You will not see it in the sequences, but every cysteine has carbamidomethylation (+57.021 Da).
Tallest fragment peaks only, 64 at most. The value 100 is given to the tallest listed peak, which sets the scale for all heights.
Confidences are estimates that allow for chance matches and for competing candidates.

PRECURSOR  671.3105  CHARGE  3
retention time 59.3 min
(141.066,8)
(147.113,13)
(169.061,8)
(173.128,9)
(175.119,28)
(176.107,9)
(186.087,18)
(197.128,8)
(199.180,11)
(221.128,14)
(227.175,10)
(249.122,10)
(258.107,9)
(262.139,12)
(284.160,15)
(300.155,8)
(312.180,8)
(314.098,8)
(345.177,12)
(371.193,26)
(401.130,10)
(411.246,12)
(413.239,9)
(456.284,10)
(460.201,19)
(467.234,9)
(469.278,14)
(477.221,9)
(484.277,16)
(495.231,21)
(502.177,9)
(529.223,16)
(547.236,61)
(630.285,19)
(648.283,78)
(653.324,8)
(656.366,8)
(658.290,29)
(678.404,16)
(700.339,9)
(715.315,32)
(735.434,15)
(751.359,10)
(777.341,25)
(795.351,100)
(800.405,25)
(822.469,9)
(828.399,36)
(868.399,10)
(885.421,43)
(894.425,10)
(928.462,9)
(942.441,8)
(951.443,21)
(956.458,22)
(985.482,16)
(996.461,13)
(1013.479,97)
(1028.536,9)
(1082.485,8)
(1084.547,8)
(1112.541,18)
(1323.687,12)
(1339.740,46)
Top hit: not identified
Measured neutral mass: 2010.910 Da

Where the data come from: This sample is of Schistosoma mansoni origin. Recorded for this sample: material: male posterior third (back end); time: adult, 45 days after mouse infection; sex: male. The enzyme used for digestion was trypsin.